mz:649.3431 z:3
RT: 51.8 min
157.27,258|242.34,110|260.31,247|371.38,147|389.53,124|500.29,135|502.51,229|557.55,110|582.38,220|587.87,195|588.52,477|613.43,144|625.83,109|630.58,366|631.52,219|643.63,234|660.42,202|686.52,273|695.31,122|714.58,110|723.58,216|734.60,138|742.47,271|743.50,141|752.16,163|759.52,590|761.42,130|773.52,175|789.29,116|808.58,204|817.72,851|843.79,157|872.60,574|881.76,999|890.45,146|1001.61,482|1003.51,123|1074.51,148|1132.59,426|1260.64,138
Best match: ALKDEEKMEIQEIQ[Deamidated]LK
Certainty: uncertain, 50%
Not ruled out: ALKDEEKMELQEIQ[Deamidated]LK (uncertain, 50%)
Observed mass: 1945.007 Da
Fragment annotation, assuming the first: 260.31 y2, 389.53 y3, 502.51 y4, 759.52 y6, 872.60 y7, 1001.61 y8, 1132.59 y9, 1260.64 y10, 630.58 y10++, 695.31 y11++, 817.72 y13++, 881.76 y14++, 625.83 y15+++, 686.52 b6, 1074.51 b9, 242.34 y2-H2O, 613.43 y5-H2O, 742.47 y6-NH3, 808.58 y13-H2O++, 157.27 a2 or b3++, 643.63 precursor-H2O+++, 743.50 y6-NH3 iso1

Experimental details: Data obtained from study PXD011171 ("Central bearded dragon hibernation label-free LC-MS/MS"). The origin of the sample is Pogona vitticeps. Proteolysis: trypsin. The mass spectrometer used for acquisition was Orbitrap Fusion Lumos. Low-resolution MS/MS; allow 0.5 m/z on fragment masses.